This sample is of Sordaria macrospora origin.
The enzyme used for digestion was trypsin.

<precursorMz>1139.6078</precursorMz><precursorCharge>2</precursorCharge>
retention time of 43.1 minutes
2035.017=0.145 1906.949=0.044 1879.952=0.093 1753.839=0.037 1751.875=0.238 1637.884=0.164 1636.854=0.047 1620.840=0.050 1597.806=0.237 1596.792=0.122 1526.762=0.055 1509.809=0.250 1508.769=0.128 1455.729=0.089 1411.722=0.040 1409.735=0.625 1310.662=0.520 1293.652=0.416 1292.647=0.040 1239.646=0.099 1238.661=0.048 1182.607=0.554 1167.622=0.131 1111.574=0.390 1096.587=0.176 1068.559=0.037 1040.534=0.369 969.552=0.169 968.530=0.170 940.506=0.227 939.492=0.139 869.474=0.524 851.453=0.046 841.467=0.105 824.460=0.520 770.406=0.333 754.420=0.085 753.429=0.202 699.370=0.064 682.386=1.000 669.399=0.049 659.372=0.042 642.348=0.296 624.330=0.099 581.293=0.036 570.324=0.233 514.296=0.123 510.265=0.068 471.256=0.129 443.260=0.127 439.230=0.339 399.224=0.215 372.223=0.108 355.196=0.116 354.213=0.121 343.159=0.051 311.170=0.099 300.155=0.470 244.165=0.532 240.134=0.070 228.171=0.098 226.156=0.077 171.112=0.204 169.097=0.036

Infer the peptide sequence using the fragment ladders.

For precursor m/z 1139.6078 and charge 2+: neutral mass 2277.201 Da.

The y-ion series, read from the C-terminus, with a start of 19.018 (water plus a proton):
y2 244.165: +225.147 = a gap that may be K + P (this step gives no order)
y3 372.223: +128.058 = Q
y4 443.260: +71.037 = A
y5 514.296: +71.036 = A
y7 682.386: +168.090 = a gap that may be A + P (this step gives no order)
y8 753.429: +71.043 = A
y9 824.460: +71.031 = A
y10 939.492: +115.032 = D
y11 1040.534: +101.042 = T
y12 1111.574: +71.040 = A
y13 1182.607: +71.033 = A
y14 1310.662: +128.055 = Q
y15 1409.735: +99.073 = V
y17 1636.854: +227.119 = a gap that may be A + R, or L/I + N, or Q + V (this step gives no order)
y18 1751.875: +115.021 = D
y19 1879.952: +128.077 = K
The gap from the last y ion to the whole peptide (MH+) is 398.26, which corresponds to an unread stretch

From the N-terminus, the b series, with one proton (1.007) as its origin:
b2 171.112: +170.105 = a gap that may be A + V, or G + L/I (this step gives no order)
b3 300.155: +129.043 = E
b4 399.224: +99.069 = V
b6 642.348: +243.124 = a gap that may be D + K, or R + S (this step gives no order)
b7 770.406: +128.058 = Q
b8 869.474: +99.068 = V
b9 968.530: +99.056 = V
b10 1096.587: +128.057 = Q
b11 1167.622: +71.035 = A
b12 1238.661: +71.039 = A
b 1596.792: +358.131 = an unread stretch
b 1906.949: +310.157 = an unread stretch
b 2035.017: +128.068 = Q
What is left from the last b ion to MH+ less water: 225.18 = an unread stretch

The steps fix (170.105 Da)EVKDQVVQAATDAA(168.090 Da)AAQ(225.147 Da), where a mass stands for residues that they leave open.

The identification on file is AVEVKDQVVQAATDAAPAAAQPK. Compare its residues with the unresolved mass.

- AV: calculated 170.106, observed 170.105
- PA: calculated 168.090, observed 168.090
- PK: calculated 225.148, observed 225.147
Peptide mass: 2277.196 Da (calculated).

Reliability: very high
Matched peaks:
mz,ion
244.165,y2
372.223,y3
443.260,y4
514.296,y5
682.386,y7
753.429,y8
824.460,y9
939.492,y10
1040.534,y11
1111.574,y12
1182.607,y13
1310.662,y14
1409.735,y15
1636.854,y17
1751.875,y18
1879.952,y19
940.506,y19(2+)
171.112,b2
300.155,b3
399.224,b4
642.348,b6
770.406,b7
869.474,b8
968.530,b9
1096.587,b10
1167.622,b11
1238.661,b12
1596.792,b16
1906.949,b20
2035.017,b21
226.156,y2-H2O
354.213,y3-H2O
355.196,y3-NH3
1292.647,y14-H2O
1293.652,y14-NH3
624.330,b6-H2O
851.453,b8-H2O
1508.769,b15-NH3
169.097,internal AP
228.171,internal VK
240.134,internal AAP
311.170,internal AAPA
343.159,internal DQV
439.230,internal PAAAQ
471.256,internal VKDQ